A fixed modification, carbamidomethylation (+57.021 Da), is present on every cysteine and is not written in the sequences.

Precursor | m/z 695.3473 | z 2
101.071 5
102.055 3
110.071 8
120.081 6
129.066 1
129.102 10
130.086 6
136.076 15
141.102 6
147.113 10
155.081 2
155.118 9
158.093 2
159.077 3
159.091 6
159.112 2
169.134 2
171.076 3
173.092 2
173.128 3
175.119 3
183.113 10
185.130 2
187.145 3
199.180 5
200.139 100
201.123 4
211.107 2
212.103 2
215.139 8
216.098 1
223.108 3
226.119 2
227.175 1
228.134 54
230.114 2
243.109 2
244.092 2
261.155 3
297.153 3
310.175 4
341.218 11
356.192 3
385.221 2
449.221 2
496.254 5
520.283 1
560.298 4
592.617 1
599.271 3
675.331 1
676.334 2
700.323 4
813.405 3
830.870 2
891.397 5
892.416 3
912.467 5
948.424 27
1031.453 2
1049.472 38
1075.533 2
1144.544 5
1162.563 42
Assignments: 200.139 [a2]; 228.134 [b2]; 1162.563 [y11]; 1049.472 [y10]; 948.424 [y9]; 341.218 [b3]; 129.102 [y1-18]; 147.113 [y1]; 215.139 [internal LT]; 130.086 [y1-17]; 1144.544 [y11-18]; 891.397 [y8]; 199.180 [internal IL-28]; 560.298 [y5]; 102.055 [immonium E]; 159.077 [internal TG]; 187.145 [internal LT-28]; 1031.453 [y10-18]; 211.107 [b2-17]; 244.092 [internal NE]; 216.098 [internal NE-28]; 675.331 [y6]; 227.175 [internal IL]
What it could be:
  NILTGSEDNEAVK | 99%
Modifications: none | Error: +1.2 ppm | Matched intensity: 70% | Bonds covered: 7 of 12 | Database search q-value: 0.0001 | From protein: S100 calcium-binding protein U (s100u, A5WW31) | Protein positions: 37-49 | Neutral mass: 1388.680 Da | Order not shown by the fragments: N1-I2, S6-E7, N9-V12

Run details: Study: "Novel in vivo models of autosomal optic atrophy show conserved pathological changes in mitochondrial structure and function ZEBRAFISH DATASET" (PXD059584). The sample was sourced from Danio rerio. Recorded for this sample: material: larval heads. enzyme=trypsin. The mass spectrometer was Q Exactive. Where isotope peaks gave a fragment's charge, it was converted to its singly charged m/z.